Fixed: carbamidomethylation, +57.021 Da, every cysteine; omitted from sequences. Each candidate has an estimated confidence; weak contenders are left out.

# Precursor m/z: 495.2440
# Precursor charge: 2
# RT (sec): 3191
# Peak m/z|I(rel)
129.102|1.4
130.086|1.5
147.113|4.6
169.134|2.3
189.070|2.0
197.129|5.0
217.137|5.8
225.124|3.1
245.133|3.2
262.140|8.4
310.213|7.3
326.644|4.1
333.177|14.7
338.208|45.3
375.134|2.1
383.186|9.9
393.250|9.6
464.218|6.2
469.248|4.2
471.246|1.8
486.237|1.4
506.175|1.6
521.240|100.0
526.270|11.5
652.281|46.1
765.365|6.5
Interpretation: [-17.0265]-QLLMGMADK (confident)
Mods: cyclisation to pyroglutamate on the N-terminus | Molecular formula: C42H72N10O13S2 | Monoisotopic mass: 988.4722 Da | Error: +1.3 ppm | Matched intensity: 95% | Source protein: Sorting nexin-30 (SNX30, Q5VWJ9) | Residues: 403-411 | Taxon: Homo sapiens | Observed mass: 988.473 Da | Order not fixed by the main ion series: Q1-L2
Peak identities:
y1	147.113
y2	262.140
y3	333.177
y4	464.218
y5	521.240
y6	652.281
y6++	326.644
y7	765.365
y7++	383.186
b2	225.124
b3	338.208
b4	469.248
b5	526.270
y1-H2O	129.102
y1-NH3	130.086
a2	197.129
a3	310.213
precursor-H2O++	486.237
int. MG	189.070
int. LM-CO	217.137
int. LM	245.133
int. GMAD	375.134

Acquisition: The origin of the sample is Homo sapiens. Digested with trypsin. Peptides were fragmented with HCD.